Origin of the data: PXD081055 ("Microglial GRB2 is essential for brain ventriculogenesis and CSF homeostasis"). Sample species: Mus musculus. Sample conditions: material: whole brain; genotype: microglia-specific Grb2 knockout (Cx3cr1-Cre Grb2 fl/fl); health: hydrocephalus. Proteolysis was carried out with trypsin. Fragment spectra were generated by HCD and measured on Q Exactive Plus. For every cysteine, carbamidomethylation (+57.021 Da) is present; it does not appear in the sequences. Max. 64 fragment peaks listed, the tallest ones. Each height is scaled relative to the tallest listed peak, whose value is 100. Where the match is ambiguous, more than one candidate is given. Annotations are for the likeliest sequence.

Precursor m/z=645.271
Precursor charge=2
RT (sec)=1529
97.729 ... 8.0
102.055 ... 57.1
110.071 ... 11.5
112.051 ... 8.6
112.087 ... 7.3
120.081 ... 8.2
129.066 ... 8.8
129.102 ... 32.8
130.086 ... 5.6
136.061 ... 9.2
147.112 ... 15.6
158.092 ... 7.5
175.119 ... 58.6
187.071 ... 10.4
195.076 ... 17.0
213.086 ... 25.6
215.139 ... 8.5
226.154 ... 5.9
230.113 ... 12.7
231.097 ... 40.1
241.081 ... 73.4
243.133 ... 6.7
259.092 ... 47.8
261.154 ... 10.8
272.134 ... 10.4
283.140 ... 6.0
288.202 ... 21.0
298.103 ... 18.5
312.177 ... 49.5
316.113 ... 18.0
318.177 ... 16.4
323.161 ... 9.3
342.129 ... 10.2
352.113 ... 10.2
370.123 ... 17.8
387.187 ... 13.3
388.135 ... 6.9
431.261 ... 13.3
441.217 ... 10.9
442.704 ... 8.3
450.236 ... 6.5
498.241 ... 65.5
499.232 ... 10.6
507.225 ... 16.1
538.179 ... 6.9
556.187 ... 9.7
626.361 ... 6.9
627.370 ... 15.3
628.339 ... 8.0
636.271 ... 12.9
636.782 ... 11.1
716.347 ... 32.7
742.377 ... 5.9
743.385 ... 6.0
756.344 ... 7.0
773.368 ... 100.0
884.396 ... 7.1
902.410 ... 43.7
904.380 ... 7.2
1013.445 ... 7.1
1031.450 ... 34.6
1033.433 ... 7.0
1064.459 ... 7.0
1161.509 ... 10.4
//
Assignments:
mz,ion
175.119,y1 +R
312.177,y2 +H
441.217,y3 +E
498.241,y4 +G
323.161,y5^2+ +F
716.347,y6 +A
773.368,y7 +G
387.187,y7^2+
902.410,y8 +E
1031.450,y9 +E
259.092,b2 +EE
388.135,b3 +E
158.092,y1-17
756.344,y7-17
884.396,y8-18
442.704,y8-18^2+
1013.445,y9-18
507.225,y9-18^2+
241.081,b2-18
370.123,b3-18
556.187,b5-18
102.055,a1
231.097,a2
636.271,precursor-18^2+
129.066,internal-GA
187.071,internal-EG
298.103,internal-EEG-18
316.113,internal-EEG
110.071,H immonium
112.087,R-17 immonium
120.081,F immonium
Suggested sequence: EEEEGAFGEHR
ID confidence: almost certain, 99%
Modified residues: none | Calculated mass: 1288.5320 Da | Source protein: Microtubule-associated protein 2 (Map2, P20357) | Species: Mus musculus | Neutral mass: 1288.527 Da | Stretches of unproven order: none